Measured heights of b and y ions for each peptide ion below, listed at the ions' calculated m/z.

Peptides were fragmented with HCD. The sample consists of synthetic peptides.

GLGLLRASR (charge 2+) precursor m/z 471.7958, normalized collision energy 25
(171.113, 636) [b2] (175.119, 1000) [y1] (228.134, 428) [b3] (262.151, 91) [y2] (301.690, 65) [y5++]
(333.188, 325) [y3] (341.218, 260) [b4] (358.232, 130) [y6++] (386.743, 390) [y7++] (489.289, 91) [y4]
(602.373, 78) [y5] (610.404, 169) [b6] (681.441, 78) [b7] (768.473, 857) [b8] (772.479, 78) [y7]

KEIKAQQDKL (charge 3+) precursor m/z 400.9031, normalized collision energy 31
(132.102, 929) [y1] (258.145, 214) [b2] (260.197, 643) [y2] (285.684, 143) [b5++] (349.713, 143) [b6++]
(371.229, 714) [b3] (375.224, 286) [y3] (415.740, 857) [y7++] (471.256, 500) [b8++] (472.282, 286) [y8++]
(499.324, 143) [b4] (503.282, 286) [y4] (535.304, 143) [b9++] (536.803, 286) [y9++] (631.341, 214) [y5]
(698.420, 143) [b6] (702.378, 929) [y6] (830.473, 1000) [y7] (941.505, 286) [b8]

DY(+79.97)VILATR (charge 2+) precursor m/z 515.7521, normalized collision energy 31
(175.119, 130) [y1] (276.167, 130) [y2] (347.204, 470) [y3] (359.064, 1000) [b2] (458.132, 540) [b3]
(460.288, 830) [y4] (571.216, 100) [b4] (573.372, 790) [y5] (672.440, 630) [y6] (915.470, 20) [y7]

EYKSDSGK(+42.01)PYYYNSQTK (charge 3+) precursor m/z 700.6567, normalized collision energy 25
(248.160, 10) [y2] (452.214, 20) [y7++] (463.251, 30) [y4] (469.217, 90) [b8++] (517.743, 30) [b9++]
(577.294, 70) [y5] (582.272, 1000) [y9++] (599.275, 40) [b10++] (623.267, 10) [b5] (667.325, 20) [y10++]
(680.806, 30) [b11++] (740.357, 240) [y6] (767.321, 50) [b7] (903.421, 280) [y7] (904.429, 90) [y15++]
(937.426, 280) [b8] (1066.484, 100) [y8] (1163.537, 660) [y9] (1197.542, 20) [b10]

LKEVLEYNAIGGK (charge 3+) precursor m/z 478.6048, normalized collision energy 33
(147.113, 130) [y1] (187.624, 10) [y4++] (204.134, 190) [y2] (223.142, 10) [y5++] (242.186, 110) [b2]
(261.156, 1000) [y3] (356.716, 20) [b6++] (361.695, 30) [y7++] (371.229, 120) [b3] (374.240, 490) [y4]
(445.277, 450) [y5] (470.297, 230) [b4] (559.320, 450) [y6] (583.381, 130) [b5] (660.862, 20) [y12++]
(712.424, 170) [b6] (722.383, 270) [y7] (851.426, 90) [y8] (875.487, 50) [b7] (964.510, 10) [y9]
(989.530, 20) [b8] (1060.567, 10) [b9]

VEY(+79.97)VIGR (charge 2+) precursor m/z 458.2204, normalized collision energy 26
(175.119, 40) [y1] (229.118, 320) [b2] (232.140, 290) [y2] (345.224, 180) [y3] (408.686, 140) [y6++]
(444.293, 180) [y4] (472.148, 180) [b3] (571.216, 70) [b4] (687.323, 1000) [y5] (816.365, 530) [y6]

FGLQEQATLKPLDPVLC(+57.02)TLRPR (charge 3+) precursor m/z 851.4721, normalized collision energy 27
(318.181, 50) [b3] (446.240, 100) [b4] (556.324, 1000) [y9++] (575.282, 50) [b5] (718.906, 350) [y12++]
(782.953, 200) [y13++] (839.495, 150) [y14++] (890.019, 300) [y15++] (925.538, 250) [y16++] (989.567, 250) [y17++]
(1054.088, 200) [y18++] (1111.641, 100) [y9] (1118.118, 50) [y19++] (1441.769, 150) [b13]

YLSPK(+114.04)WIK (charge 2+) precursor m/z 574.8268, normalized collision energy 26
(147.113, 100) [y1] (260.197, 20) [y2] (277.155, 410) [b2] (364.187, 130) [b3] (393.237, 130) [y5++]
(436.753, 290) [y6++] (446.276, 40) [y3] (493.295, 40) [y7++] (688.414, 50) [y4] (785.467, 400) [y5]
(872.499, 1000) [y6] (985.583, 100) [y7] (1002.541, 40) [b7]

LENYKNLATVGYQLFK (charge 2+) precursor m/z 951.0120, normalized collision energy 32
(147.113, 250) [y1] (243.134, 570) [b2] (294.181, 610) [y2] (357.177, 930) [b3] (407.265, 330) [y3]
(520.240, 260) [b4] (524.277, 30) [b9++] (535.324, 260) [y4] (602.322, 70) [b11++] (648.335, 110) [b5]
(683.854, 30) [b12++] (691.396, 200) [y12++] (698.387, 180) [y5] (747.883, 30) [b13++] (755.409, 840) [y6]
(762.378, 320) [b6] (772.927, 100) [y13++] (804.425, 30) [b14++] (829.949, 180) [y14++] (854.477, 330) [y7]
(875.462, 220) [b7] (894.470, 80) [y15++] (946.499, 150) [b8] (955.525, 660) [y8] (1026.562, 850) [y9]
(1047.547, 80) [b9] (1139.646, 490) [y10] (1146.615, 110) [b10] (1203.637, 140) [b11] (1253.689, 1000) [y11]
(1366.700, 70) [b12] (1381.784, 450) [y12] (1494.759, 60) [b13] (1544.847, 90) [y13] (1607.843, 30) [b14]
(1658.890, 70) [y14]

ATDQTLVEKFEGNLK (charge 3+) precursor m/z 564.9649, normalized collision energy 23
(147.113, 20) [y1] (173.092, 190) [b2] (418.237, 20) [y7++] (431.261, 20) [y4] (482.759, 30) [y8++]
(532.293, 70) [y9++] (560.304, 30) [y5] (588.835, 60) [y10++] (639.359, 120) [y11++] (703.388, 140) [y12++]
(707.372, 30) [y6] (760.901, 1000) [y13++] (811.425, 150) [y14++]

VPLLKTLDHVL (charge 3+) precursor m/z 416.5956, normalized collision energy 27
(132.102, 139) [y1] (197.128, 63) [b2] (231.170, 114) [y2] (310.213, 38) [b3] (368.229, 76) [y3]
(413.245, 89) [y7++] (469.787, 152) [y8++] (483.256, 51) [y4] (509.308, 544) [b9++] (526.329, 329) [y9++]
(551.392, 38) [b5] (574.856, 1000) [y10++] (596.340, 89) [y5] (697.388, 152) [y6] (825.483, 203) [y7]
(938.567, 177) [y8]

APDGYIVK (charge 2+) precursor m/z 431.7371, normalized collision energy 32
(147.113, 230) [y1] (169.097, 80) [b2] (246.181, 180) [y2] (284.124, 20) [b3] (359.265, 80) [y3]
(396.219, 1000) [y7++] (504.209, 30) [b5] (522.329, 30) [y4] (579.350, 250) [y5] (694.377, 640) [y6]
(791.430, 150) [y7]